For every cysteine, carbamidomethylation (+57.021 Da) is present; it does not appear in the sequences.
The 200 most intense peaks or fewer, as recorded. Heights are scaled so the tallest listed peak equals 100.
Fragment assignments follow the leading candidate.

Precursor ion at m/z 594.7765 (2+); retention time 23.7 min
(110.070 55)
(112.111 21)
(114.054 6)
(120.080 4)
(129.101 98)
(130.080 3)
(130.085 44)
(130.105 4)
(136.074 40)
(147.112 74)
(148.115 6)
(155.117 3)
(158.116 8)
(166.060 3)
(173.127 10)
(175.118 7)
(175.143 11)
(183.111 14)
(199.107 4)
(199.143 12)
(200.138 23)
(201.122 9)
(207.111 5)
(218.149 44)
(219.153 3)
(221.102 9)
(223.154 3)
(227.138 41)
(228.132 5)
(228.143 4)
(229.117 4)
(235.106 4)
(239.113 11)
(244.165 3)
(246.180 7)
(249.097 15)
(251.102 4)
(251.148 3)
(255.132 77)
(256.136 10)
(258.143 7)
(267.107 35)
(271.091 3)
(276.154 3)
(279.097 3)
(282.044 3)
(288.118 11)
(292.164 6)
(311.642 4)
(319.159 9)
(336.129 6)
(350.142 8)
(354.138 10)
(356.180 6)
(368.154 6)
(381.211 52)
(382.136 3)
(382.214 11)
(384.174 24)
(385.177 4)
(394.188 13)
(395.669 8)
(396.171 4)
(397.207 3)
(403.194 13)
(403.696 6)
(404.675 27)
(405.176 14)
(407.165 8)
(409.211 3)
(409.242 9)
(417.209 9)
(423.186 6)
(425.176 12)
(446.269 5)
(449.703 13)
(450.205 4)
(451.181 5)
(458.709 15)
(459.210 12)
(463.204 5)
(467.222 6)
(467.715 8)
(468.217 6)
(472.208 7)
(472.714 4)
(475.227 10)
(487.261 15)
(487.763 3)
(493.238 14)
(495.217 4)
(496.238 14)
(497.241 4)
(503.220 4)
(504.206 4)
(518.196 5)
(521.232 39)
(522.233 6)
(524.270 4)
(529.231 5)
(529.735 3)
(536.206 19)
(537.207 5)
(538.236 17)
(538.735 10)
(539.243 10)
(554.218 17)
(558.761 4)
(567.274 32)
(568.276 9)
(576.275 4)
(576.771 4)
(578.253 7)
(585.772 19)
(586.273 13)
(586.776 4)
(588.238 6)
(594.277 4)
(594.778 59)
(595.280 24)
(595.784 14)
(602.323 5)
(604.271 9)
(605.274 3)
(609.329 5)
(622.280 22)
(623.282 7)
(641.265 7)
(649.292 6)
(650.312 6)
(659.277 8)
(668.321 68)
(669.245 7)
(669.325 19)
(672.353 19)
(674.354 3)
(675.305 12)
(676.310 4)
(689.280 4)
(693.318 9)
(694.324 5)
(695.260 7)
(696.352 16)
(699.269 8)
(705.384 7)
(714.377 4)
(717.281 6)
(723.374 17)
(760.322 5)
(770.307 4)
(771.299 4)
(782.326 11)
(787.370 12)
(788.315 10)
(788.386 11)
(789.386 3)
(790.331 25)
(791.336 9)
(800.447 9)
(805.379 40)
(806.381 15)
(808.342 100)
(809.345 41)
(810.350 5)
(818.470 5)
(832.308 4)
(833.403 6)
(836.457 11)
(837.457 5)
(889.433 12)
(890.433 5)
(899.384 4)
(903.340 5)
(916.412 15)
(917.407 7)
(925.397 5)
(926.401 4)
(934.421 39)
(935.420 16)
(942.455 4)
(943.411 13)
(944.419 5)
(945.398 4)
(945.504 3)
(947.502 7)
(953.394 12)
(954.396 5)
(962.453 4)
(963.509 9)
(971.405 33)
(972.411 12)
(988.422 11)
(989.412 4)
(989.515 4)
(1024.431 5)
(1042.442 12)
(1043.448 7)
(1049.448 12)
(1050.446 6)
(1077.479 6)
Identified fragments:
* 147.112 = y1
* 218.149 = y2
* 381.211 = y3
* 496.238 = y4
* 567.274 = y5
* 668.321 = y6
* 805.379 = y7
* 403.194 = y7++
* 934.421 = y8
* 467.715 = y8++
* 1049.448 = y9
* 255.132 = b2
* 384.174 = b3
* 521.232 = b4
* 622.280 = b5
* 311.642 = b5++
* 693.318 = b6
* 808.342 = b7
* 404.675 = b7++
* 971.405 = b8
* 1042.442 = b9
* 129.101 = y1-H2O
* 130.085 = y1-NH3
* 200.138 = y2-H2O
* 201.122 = y2-NH3
* 650.312 = y6-H2O
* 787.370 = y7-H2O
* 394.188 = y7-H2O++
* 916.412 = y8-H2O
* 458.709 = y8-H2O++
* 503.220 = b4-H2O
* 604.271 = b5-H2O
* 675.305 = b6-H2O
* 790.331 = b7-H2O
* 395.669 = b7-H2O++
* 953.394 = b8-H2O
* 1024.431 = b9-H2O
* 112.111 = a1
* 227.138 = a2
* 356.180 = a3
* 493.238 = a4
* 943.411 = a8
* 585.772 = precursor-H2O++
* 594.778 = precursor++
* 207.111 = int YA-CO
* 221.102 = int HT-H2O
* 235.106 = int YA
* 239.113 = int HT
* 249.097 = int EH-H2O
* 251.102 = int DY-CO
* 267.107 = int EH
* 279.097 = int DY
* 288.118 = int TAD
* 350.142 = int EHT-H2O
* 368.154 = int EHT
* 382.136 = int DEH
* 425.176 = int HTAD
* 451.181 = int TADY
* 110.070 = imm H
* 136.074 = imm Y
* 130.105 = y1-H2O isotope
* 148.115 = y1 isotope
* 219.153 = y2 isotope
* 228.143 = a2 isotope
* 256.136 = b2 isotope
* 382.214 = y3 isotope
* 385.177 = b3 isotope
* 396.171 = b7-H2O++ isotope
* 403.696 = y7++ isotope
* 405.176 = b7++ isotope
* 459.210 = y8-H2O++ isotope
* 468.217 = y8++ isotope
* 497.241 = y4 isotope
* 522.233 = b4 isotope
* 568.276 = y5 isotope
* 586.273 = precursor-H2O++ isotope
* 586.776 = precursor-H2O++ 2nd isotope
* 595.280 = precursor++ isotope
* 595.784 = precursor++ 2nd isotope
* 605.274 = b5-H2O isotope
* 623.282 = b5 isotope
* 669.325 = y6 isotope
* 676.310 = b6-H2O isotope
* 694.324 = b6 isotope
* 791.336 = b7-H2O isotope
* 806.381 = y7 isotope
* 809.345 = b7 isotope
* 810.350 = b7 2nd isotope
* 917.407 = y8-H2O isotope
* 935.420 = y8 isotope
* 944.419 = a8 isotope
* 954.396 = b8-H2O isotope
* 972.411 = b8 isotope
* 1043.448 = b9 isotope
* 1050.446 = y9 isotope
Peptide candidates: {"(+26)-IDEHTADYAK": "90%"}
Monoisotopic mass: 1187.5459 Da | Cleavages seen: 9 of 9 | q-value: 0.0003 | Protein match: PpiC-type peptidyl-prolyl cis-trans isomerase (Fjoh_1949, A5FII5) | Location: 417-426 | Organism: Flavobacterium johnsoniae | Measured neutral mass: 1187.538 Da

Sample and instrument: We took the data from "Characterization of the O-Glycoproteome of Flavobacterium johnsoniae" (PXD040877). Organism: Flavobacterium johnsoniae UW101. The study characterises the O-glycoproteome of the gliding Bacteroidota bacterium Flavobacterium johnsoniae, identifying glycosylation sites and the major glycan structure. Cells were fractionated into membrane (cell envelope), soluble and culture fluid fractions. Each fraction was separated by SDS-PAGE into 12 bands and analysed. Sample conditions: strain: UW101; material: soluble fraction; extract: SDS-PAGE gel bands, trypsin digest. Proteins were digested with trypsin. MS/MS acquired on Orbitrap Fusion Lumos.